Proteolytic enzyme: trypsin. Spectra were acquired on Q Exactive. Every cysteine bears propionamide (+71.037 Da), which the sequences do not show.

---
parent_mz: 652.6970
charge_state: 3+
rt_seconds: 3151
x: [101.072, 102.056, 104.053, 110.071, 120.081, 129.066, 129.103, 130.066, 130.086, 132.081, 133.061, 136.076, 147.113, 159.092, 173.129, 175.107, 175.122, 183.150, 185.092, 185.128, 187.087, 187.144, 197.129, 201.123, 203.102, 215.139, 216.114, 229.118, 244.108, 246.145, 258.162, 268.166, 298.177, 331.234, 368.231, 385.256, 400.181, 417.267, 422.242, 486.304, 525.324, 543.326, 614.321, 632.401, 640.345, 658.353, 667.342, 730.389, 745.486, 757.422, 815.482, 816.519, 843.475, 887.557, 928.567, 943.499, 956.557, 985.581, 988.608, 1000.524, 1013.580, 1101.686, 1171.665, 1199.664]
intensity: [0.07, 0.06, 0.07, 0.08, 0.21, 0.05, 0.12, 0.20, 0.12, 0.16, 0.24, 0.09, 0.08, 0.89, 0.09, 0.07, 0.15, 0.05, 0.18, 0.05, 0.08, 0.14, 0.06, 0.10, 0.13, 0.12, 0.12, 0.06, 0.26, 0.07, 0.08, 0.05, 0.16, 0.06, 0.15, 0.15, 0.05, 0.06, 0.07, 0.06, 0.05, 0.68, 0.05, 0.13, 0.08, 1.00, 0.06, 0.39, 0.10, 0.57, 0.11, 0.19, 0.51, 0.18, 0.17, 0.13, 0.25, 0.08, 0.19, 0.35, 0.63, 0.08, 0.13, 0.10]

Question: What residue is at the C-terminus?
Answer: Arginine (R).

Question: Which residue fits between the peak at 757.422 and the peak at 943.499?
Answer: Delta = 186.077; match: tryptophan (W) (residue mass 186.079).

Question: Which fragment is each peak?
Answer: {"y1 +R": 175.122, "y3 +PL": 385.256, "y4 +T": 486.304, "y5 +G": 543.326, "y6 +D": 658.353, "y7 +V": 757.422, "y8 +W": 943.499, "y9 +G": 1000.524, "b6": 730.389, "b7 +L": 843.475, "b7^2": 422.242, "b8 +I": 956.557, "b9 +G": 1013.580, "b10 +W": 1199.664, "y3-NH3": 368.231, "y6-H2O": 640.345, "a7": 815.482, "a8": 928.567, "a9": 985.581, "a10": 1171.665, "int PS": 185.092, "int GW-CO": 216.114, "int GW": 244.108, "Imm-E": 102.056, "Imm-F": 120.081, "Imm-W": 159.092}

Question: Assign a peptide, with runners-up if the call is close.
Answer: FIRPSELIGWVDGTPLR
Estimated confidence: almost certain
Likely interfering peptide: TTLTAAITTVLAK (2+), giving y1 147.113, b2 203.102, y3 331.234, y6 632.401, y7 745.486, y8 816.519, y9 887.557, y10 988.608, y11 1101.686